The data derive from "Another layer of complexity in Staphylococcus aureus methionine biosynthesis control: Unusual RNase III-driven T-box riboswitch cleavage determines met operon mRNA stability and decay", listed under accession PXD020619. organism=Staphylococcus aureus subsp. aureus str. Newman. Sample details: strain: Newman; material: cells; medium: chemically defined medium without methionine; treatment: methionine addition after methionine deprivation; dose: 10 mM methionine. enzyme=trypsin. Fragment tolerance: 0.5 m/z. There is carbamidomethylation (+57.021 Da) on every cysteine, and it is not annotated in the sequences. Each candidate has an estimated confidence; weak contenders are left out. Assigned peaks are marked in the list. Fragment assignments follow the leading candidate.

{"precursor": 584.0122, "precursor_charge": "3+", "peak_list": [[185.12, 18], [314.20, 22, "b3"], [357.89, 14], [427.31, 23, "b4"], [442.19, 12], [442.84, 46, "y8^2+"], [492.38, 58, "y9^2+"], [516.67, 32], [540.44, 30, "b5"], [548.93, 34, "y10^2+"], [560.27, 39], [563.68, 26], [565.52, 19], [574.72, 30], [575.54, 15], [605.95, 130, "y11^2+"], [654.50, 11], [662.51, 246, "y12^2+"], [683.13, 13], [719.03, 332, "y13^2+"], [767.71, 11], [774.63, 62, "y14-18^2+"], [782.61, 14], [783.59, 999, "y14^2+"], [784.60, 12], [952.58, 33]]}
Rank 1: ALEILNLVGLPNAEKR [99%]
Intensity explained: 87%
Bond coverage: 7 of 15
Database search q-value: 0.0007
Taxon: Staphylococcus aureus
Residues whose order the peaks leave open: A1-L2, G9-R16